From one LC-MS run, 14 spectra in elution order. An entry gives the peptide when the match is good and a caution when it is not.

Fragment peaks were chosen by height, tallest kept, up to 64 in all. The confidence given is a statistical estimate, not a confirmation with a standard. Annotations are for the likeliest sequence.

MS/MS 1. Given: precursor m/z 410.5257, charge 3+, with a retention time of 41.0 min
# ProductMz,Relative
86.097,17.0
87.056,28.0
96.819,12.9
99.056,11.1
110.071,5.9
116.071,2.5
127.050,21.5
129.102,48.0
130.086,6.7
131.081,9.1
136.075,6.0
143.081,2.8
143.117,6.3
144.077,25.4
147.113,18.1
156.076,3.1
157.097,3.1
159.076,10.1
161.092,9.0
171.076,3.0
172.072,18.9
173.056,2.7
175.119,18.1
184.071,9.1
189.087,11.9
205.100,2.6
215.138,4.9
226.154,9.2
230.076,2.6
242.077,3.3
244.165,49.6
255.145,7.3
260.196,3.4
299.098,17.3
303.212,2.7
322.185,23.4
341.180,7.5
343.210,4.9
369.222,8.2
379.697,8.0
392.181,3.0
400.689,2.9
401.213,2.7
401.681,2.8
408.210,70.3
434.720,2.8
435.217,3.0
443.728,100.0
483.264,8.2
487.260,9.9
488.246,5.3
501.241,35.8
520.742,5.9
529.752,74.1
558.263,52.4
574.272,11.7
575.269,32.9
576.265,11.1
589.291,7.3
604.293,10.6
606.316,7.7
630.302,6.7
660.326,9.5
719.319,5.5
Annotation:
87.056  a1
144.077  a2
172.072  b2
173.056  int GD
175.119  y1
230.076  int GGD
322.185  y6²⁺
379.697  y7²⁺
408.210  y8²⁺
434.720  y9-H2O²⁺
435.217  y9-NH3²⁺
443.728  y9²⁺
487.260  y5
501.241  y10²⁺
520.742  y11-H2O²⁺
529.752  y11²⁺
558.263  y12²⁺
Proposed peptide: [Carbamidomethyl]-GGGDAGDRPSGAR (confidence 65%)

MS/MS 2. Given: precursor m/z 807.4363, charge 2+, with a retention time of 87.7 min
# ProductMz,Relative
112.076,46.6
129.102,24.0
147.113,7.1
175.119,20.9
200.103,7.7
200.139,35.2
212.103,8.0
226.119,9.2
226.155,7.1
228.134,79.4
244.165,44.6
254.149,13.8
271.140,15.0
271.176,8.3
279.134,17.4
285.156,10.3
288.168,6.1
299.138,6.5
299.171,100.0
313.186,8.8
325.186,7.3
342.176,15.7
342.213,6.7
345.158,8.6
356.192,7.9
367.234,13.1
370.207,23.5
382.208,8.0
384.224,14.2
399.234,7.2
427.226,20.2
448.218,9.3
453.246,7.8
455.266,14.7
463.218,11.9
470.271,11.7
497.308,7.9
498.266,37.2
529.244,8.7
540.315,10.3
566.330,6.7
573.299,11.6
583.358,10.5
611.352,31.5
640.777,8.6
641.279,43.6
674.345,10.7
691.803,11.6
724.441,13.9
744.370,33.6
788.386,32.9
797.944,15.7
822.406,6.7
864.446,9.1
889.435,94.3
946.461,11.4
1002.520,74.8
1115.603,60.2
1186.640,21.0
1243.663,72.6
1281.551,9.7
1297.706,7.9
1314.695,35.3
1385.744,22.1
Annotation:
175.119  y1
200.103  int QA
200.139  a2
228.134  b2
271.140  int QAA
271.176  a3
299.171  b3
342.213  a4
370.207  b4
399.234  a5
427.226  b5
470.271  a6
498.266  b6
797.944  parent-H2O²⁺
1115.603  y10
1186.640  y11
1243.663  y12
1297.706  y13-NH3
1314.695  y13
1385.744  y14
Proposed peptide: VQAAGAGADLISLRDR at M+1 (confidence 25%)

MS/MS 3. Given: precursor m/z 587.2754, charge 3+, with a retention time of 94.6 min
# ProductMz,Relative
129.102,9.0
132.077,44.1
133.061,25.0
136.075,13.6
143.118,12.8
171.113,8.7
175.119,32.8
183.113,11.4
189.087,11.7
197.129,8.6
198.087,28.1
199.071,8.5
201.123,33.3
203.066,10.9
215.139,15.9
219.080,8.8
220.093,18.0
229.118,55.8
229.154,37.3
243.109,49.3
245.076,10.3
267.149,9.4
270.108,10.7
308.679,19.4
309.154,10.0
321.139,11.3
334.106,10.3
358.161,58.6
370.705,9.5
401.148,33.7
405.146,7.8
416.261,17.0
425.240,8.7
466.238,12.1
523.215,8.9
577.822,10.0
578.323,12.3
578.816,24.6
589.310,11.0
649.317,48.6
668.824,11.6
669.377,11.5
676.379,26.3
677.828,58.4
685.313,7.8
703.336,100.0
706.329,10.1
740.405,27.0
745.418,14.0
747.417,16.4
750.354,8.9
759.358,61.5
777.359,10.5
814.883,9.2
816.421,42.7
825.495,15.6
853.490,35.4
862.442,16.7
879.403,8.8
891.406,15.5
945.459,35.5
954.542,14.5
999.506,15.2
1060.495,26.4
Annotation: -
Proposed peptide: unknown

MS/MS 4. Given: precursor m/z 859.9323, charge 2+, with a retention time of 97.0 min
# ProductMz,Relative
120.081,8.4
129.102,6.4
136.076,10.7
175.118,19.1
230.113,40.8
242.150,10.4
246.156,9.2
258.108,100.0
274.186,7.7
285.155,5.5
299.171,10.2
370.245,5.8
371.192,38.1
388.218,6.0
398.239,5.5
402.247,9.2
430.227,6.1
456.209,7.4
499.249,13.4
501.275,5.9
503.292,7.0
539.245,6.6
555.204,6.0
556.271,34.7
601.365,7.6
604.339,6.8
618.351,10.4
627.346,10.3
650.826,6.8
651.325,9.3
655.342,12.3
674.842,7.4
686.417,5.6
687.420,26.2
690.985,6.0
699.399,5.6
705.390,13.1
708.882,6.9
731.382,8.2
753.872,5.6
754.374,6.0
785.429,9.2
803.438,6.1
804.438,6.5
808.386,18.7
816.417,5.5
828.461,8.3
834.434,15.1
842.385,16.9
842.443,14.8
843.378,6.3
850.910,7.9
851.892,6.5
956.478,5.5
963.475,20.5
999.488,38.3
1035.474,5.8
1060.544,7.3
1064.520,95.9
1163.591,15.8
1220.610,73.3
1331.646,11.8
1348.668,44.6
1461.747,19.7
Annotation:
175.118  y1
230.113  a2
242.150  int IQ
246.156  y2
258.108  b2
285.155  int QGV
299.171  int IQG
371.192  b3
398.239  int IQGV
402.247  y4
499.249  b4
503.292  y5
539.245  b5-NH3
556.271  b5
604.339  y6
627.346  a6
655.342  b6
674.842  y13²⁺
705.390  y7
731.382  y14²⁺
816.417  y8-H2O
834.434  y8
963.475  y9
1064.520  y10
1163.591  y11
1220.610  y12
1331.646  y13-NH3
1348.668  y13
1461.747  y14
Proposed peptide: [Carbamidomethyl]-AEIQGVTEETTTGVAR (confidence 65%); AE[Carbamidomethyl]IQGVTEETTTGVAR (confidence 5%)
Same sequence; the site is what is uncertain.

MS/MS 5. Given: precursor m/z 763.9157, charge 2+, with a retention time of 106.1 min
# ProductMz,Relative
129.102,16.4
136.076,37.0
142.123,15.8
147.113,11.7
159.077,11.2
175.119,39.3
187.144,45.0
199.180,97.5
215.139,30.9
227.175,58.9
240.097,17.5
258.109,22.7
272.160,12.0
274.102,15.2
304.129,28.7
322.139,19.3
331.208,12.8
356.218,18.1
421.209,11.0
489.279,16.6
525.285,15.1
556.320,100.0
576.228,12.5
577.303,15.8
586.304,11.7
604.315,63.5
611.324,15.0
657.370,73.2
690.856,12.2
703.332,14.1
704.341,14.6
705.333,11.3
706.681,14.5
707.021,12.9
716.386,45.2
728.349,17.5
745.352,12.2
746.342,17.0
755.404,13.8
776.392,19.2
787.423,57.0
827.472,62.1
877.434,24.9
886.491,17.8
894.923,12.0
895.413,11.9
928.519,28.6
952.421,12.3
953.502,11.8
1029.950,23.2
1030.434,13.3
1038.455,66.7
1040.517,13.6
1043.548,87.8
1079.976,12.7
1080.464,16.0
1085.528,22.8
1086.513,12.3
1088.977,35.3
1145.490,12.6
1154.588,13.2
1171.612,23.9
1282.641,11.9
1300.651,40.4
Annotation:
159.077  int TG
175.119  y1
187.144  int LT-CO
199.180  a2
215.139  int LT
227.175  b2
240.097  int EQ-H2O
258.109  int EQ
272.160  int TGL
274.102  int N[Deamidated]TG
331.208  y3
356.218  b3
556.320  y5
577.303  y11-H2O²⁺
586.304  y11²⁺
657.370  y6
755.404  parent-NH3²⁺
827.472  y8
928.519  y9
1043.548  y10
1154.588  y11-NH3
1171.612  y11
1282.641  y12-H2O
1300.651  y12
Proposed peptide: LIEQN[Deamidated]TGLTPQGVR (confidence 99%)
Mods: deamidation on N5; Residues whose order the peaks leave open: G7-L8, P10-Q11, G12-V13

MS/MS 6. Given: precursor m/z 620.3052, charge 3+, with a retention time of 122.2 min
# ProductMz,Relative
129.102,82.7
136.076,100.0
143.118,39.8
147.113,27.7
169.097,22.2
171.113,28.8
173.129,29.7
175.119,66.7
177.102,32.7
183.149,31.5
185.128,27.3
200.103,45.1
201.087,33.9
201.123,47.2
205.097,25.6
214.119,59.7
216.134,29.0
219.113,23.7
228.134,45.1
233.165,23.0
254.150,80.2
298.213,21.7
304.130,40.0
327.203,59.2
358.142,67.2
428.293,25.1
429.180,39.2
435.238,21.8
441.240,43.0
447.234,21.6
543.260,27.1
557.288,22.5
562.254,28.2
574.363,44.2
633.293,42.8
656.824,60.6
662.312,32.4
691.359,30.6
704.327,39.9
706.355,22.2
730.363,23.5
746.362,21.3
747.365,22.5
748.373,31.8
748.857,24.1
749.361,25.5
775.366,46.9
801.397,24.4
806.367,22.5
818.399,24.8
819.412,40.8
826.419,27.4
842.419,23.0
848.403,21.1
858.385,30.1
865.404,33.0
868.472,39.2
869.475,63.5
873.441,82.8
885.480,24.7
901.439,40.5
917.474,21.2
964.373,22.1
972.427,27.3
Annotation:
175.119  y1
201.123  a2
358.142  b3-H2O
429.180  b4-H2O
543.260  y9²⁺
656.824  y12²⁺
706.355  y13²⁺
858.385  y7
972.427  y8
Proposed peptide: EVM[Oxidation]AVAGVINC[Carbamidomethyl]HDIASR at M+1 (confidence 90%)
Mods: oxidation on M3 and carbamidomethylation on C11; Residues whose order the peaks leave open: E1-A4, A6-V8, C11-S16

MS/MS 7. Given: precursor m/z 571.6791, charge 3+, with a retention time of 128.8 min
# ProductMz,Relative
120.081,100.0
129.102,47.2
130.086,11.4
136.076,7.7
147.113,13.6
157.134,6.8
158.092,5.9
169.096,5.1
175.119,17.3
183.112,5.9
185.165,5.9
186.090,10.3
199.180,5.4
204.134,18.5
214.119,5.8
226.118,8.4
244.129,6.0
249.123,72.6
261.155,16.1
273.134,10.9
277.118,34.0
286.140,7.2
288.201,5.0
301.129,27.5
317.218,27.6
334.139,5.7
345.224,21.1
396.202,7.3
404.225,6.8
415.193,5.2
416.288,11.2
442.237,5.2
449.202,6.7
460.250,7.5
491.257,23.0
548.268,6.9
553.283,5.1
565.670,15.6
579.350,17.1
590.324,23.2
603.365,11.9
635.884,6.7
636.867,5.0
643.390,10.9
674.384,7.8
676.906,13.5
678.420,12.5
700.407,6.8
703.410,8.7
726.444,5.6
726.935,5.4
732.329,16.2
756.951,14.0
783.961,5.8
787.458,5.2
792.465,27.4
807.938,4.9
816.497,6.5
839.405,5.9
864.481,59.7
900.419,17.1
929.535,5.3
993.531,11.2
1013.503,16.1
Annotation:
120.081  imm. F
129.102  y1-H2O
130.086  y1-NH3
147.113  y1
183.112  b2-NH3
244.129  y2-NH3
261.155  y2
565.670  parent-NH3³⁺
603.365  b11²⁺
635.884  y11²⁺
676.906  b12²⁺
700.407  y12²⁺
726.444  b13²⁺
756.951  y13²⁺
792.465  y14²⁺
816.497  y7
Proposed peptide: KALEQGLRPIVFVNK at M+1 (confidence 99%)
Mods: none; Residues whose order the peaks leave open: Q5-R8, P9-V11

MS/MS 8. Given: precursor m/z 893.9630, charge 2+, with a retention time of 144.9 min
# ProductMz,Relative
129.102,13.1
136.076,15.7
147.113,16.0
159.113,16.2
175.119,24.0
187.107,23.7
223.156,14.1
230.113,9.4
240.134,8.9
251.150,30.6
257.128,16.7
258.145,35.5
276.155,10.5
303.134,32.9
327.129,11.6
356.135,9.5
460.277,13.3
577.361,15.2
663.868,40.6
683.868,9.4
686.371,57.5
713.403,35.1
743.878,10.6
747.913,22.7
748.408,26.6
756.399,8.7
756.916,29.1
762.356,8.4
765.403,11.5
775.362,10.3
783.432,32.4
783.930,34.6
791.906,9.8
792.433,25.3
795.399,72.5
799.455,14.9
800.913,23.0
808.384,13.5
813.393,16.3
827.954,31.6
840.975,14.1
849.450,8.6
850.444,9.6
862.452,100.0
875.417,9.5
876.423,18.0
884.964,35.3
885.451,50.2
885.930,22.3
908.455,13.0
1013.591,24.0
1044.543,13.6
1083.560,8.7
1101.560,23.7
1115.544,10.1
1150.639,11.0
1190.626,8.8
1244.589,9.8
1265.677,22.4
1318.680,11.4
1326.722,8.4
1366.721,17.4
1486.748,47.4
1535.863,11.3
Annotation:
129.102  y1-H2O
136.076  imm. Y
147.113  y1
159.113  a2
187.107  b2
240.134  b3-H2O
258.145  b3
276.155  y2
460.277  y4
683.868  y12²⁺
686.371  y6
756.399  b14²⁺
765.403  y13²⁺
791.906  y14-H2O²⁺
799.455  y7
800.913  y14²⁺
850.444  y15²⁺
884.964  parent-H2O²⁺
885.451  parent-NH3²⁺
1013.591  y9
1083.560  b10-H2O
1101.560  b10
1150.639  y10
1265.677  y11
1366.721  y12
Proposed peptide: SVAYTN[Deamidated]HTLLPEALEK (confidence 99%)
Mods: deamidation on N6; Residues whose order the peaks leave open: T8-L9, P11-E12, A13-L14

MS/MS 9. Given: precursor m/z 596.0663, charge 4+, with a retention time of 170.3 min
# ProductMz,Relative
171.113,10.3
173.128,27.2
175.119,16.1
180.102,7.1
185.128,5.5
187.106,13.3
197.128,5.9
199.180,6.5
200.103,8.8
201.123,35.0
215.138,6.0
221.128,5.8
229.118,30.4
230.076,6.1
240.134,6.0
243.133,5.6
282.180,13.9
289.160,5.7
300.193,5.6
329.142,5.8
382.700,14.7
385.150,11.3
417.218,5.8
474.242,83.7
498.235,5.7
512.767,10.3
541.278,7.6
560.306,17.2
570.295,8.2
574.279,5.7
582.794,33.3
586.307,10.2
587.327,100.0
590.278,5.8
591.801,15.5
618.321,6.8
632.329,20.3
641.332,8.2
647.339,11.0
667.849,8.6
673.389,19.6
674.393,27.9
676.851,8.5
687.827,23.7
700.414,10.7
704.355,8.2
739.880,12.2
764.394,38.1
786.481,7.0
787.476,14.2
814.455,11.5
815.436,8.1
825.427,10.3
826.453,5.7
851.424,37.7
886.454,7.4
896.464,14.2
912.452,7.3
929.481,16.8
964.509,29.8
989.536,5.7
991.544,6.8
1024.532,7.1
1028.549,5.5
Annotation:
171.113  int VA
173.128  int TV-CO
175.119  y1
185.128  int LA
197.128  b2-CH4SO
200.103  int AQ
201.123  int TV
230.076  int DN
289.160  y2
417.218  y3
474.242  y4
512.767  b10²⁺
541.278  b11²⁺
570.295  y5-NH3
582.794  b12-H2O²⁺
587.327  y5
591.801  b12²⁺
632.329  b13-H2O²⁺
641.332  b13²⁺
667.849  b14-H2O²⁺
676.851  b14²⁺
700.414  y6
814.455  y7
825.427  b8
896.464  b9
912.452  y8-NH3
929.481  y8
1024.532  b10
1028.549  y9
Proposed peptide: LM[Oxidation]LAHTAAAQGTVAVDNILGQNR at M+1 (confidence 90%); LMLAH[Oxidation]TAAAQGTVAVDNILGQNR at M+1 (confidence 10%)
Same sequence; the site is what is uncertain.
Mods: oxidation on M2; Residues whose order the peaks leave open: L1-A8

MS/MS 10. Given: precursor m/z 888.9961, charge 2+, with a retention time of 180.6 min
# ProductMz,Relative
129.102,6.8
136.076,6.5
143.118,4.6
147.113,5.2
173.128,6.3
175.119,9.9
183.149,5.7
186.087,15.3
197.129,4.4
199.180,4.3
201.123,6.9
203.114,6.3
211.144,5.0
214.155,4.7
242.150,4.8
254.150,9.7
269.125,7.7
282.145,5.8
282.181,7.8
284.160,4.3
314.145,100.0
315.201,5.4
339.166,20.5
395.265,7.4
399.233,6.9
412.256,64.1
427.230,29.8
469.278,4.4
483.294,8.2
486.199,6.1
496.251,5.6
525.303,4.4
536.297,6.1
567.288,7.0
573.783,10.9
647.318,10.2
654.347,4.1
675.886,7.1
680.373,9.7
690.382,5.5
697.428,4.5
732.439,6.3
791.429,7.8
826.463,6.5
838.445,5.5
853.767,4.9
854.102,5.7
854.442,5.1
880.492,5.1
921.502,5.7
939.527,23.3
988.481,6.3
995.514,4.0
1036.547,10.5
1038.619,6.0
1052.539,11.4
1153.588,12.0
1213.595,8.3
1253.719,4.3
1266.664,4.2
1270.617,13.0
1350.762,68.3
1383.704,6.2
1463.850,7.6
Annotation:
129.102  y1-H2O
147.113  y1
183.149  int LP-CO
186.087  b2
201.123  y2-NH3
211.144  int LP
214.155  int QL-CO
242.150  int QL
282.181  int LAP
314.145  b3
315.201  y3
399.233  a4
412.256  y4
427.230  b4
483.294  y5
525.303  int PSQVL
654.347  int PSQVLE
675.886  y13²⁺
697.428  y7
826.463  y8
838.445  b8
880.492  parent-NH3²⁺
1038.619  y10
1253.719  y12
1350.762  y13
1463.850  y14
Proposed peptide: [Carbamidomethyl]-AGQLPSQVLETLAPPAK (confidence 70%)

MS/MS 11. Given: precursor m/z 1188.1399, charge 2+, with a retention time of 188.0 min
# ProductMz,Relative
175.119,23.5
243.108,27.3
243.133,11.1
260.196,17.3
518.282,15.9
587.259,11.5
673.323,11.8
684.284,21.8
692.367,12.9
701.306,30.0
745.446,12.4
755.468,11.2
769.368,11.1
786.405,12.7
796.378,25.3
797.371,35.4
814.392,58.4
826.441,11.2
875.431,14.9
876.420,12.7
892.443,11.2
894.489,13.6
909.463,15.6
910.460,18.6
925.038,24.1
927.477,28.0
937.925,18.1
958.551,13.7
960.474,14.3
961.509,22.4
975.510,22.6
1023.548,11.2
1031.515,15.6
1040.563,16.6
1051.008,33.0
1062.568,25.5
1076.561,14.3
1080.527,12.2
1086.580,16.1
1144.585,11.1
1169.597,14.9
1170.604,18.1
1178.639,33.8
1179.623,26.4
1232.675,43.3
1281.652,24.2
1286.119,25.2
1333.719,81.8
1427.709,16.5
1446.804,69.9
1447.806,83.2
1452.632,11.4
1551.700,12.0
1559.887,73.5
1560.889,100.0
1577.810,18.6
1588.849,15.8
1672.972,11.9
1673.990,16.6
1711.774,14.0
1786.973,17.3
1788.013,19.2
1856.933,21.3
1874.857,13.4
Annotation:
243.108  int QN
243.133  int EL
260.196  y2
518.282  y4
684.284  b6-NH3
701.306  b6
745.446  y6
796.378  b7-H2O
797.371  b7-NH3
814.392  b7
909.463  b8-H2O
910.460  b8-H2O isotope
927.477  b8
1040.563  b9
1062.568  y9
1232.675  y11
1333.719  y12
1446.804  y13
1447.806  y13 isotope
1559.887  y14
1560.889  y14 isotope
1672.972  y15
Proposed peptide: LTEDQNIIITGLTSEKVEELK at M+2 (confidence 98%)
Mods: none; Residues whose order the peaks leave open: L1-N6, G11-L12, T13-E15, K16-V17, L20-K21

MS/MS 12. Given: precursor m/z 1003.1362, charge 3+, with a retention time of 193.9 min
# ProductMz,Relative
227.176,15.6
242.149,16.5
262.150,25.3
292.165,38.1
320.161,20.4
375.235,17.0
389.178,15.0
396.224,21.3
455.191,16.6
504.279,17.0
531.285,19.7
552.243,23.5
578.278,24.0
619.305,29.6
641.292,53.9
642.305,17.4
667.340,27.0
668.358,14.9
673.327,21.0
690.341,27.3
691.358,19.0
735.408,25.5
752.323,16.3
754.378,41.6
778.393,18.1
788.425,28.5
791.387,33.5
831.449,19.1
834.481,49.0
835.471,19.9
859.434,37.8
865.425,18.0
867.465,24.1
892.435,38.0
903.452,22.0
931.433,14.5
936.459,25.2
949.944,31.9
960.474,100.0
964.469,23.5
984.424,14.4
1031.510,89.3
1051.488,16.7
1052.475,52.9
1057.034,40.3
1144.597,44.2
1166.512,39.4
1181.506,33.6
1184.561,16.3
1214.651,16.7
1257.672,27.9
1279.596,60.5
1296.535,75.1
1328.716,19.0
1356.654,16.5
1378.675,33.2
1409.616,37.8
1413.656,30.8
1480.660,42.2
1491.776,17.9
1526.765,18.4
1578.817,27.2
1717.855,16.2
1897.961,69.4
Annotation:
242.149  int GIA
262.150  y2
375.235  y3
455.191  int PDGAN
504.279  y4
552.243  int PDGANP
619.305  y5
667.340  b7
690.341  y6
791.387  y7
892.435  y8
964.469  b10
1051.488  b11
1052.475  y9
1181.506  y10
1296.535  y11
1356.654  b14
1409.616  y12
1413.656  b15
1480.660  y13
1526.765  b16
Proposed peptide: VLPDGANPAESTGFGIALDEC[Carbamidomethyl]TTADELSR at M+1 (confidence 99%)
Mods: carbamidomethylation on C21; Residues whose order the peaks leave open: V1-N7, P8-E10, T12-F14, S28-R29

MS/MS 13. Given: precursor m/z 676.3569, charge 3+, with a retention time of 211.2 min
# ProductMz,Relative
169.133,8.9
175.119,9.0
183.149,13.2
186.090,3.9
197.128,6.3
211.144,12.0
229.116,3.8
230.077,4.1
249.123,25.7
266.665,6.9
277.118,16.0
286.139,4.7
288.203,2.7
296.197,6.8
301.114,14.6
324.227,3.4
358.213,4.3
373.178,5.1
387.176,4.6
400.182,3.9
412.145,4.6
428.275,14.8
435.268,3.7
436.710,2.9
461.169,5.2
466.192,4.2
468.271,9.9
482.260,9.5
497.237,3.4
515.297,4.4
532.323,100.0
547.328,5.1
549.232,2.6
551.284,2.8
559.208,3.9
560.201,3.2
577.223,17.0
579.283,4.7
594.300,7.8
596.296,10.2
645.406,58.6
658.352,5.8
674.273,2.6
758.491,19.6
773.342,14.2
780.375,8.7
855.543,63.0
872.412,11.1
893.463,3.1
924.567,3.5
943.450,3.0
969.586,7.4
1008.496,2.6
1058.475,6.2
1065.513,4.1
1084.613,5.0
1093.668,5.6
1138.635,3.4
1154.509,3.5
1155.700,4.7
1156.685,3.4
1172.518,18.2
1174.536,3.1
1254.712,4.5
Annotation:
169.133  int PV-CO
175.119  y1
183.149  int PI-CO
197.128  int PV
211.144  int PI
230.077  int DN
249.123  a2
266.665  y4²⁺
277.118  b2
286.139  int VAD
288.203  y2
296.197  int PVV
301.114  int N[Deamidated]GQ
324.227  int PII
358.213  int IPF
400.182  int VADN
428.275  y7²⁺
435.268  y3
482.260  int PVVAD
515.297  y4-NH3
532.323  y4
549.232  a5
559.208  b5-H2O
560.201  b5-NH3
577.223  b5
645.406  y5
674.273  b6
758.491  y6
773.342  b7
855.543  y7
872.412  b8
943.450  b9
969.586  y8
1058.475  b10
1084.613  y9
1154.509  b11-H2O
1172.518  b11
1254.712  y11
Proposed peptide: FEN[Deamidated]GQPVVADNPIIPFIR (confidence 90%); FENGQ[Deamidated]PVVADNPIIPFIR (confidence 5%)
Same sequence; the site is what is uncertain.
Mods: deamidation on N3; Residues whose order the peaks leave open: F1-E2, N3-Q5

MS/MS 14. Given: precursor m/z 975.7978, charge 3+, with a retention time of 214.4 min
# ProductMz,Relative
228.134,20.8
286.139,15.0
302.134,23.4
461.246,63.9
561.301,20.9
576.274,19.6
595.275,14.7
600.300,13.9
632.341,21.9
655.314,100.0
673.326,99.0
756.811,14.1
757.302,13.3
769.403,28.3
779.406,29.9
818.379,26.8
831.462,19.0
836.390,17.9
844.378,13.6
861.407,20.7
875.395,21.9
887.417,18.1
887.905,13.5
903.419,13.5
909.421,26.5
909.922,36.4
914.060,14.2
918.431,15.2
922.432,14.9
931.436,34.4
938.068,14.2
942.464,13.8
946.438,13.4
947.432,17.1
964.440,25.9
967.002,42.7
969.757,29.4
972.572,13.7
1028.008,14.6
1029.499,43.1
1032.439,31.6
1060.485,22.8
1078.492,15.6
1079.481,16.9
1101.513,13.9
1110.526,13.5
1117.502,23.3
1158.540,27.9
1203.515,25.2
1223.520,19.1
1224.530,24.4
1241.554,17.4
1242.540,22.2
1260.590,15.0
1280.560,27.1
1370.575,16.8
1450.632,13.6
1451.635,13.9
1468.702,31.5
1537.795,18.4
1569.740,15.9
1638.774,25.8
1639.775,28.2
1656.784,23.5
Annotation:
576.274  b5
655.314  b6-H2O
673.326  b6
769.403  y7
918.431  b17-H2O²⁺
1078.492  b20²⁺
1110.526  b11-H2O
Proposed peptide: YPDSLPEGAPTDHFGRLQSSDALSHAR at M+1 (confidence 15%); YPDSLPEGAPTDHFGRLQ[Deamidated]SSDALSHAR (confidence 15%)
The extra dalton could be deamidation or an isotope peak.

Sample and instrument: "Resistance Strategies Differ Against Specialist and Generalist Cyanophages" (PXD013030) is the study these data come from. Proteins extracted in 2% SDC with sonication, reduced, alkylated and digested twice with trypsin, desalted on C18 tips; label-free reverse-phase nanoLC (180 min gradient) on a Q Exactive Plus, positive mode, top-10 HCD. Conditions of this sample: organism: Synechococcus; treatment: uninfected. Proteolysis was carried out with trypsin. Fragmented using HCD.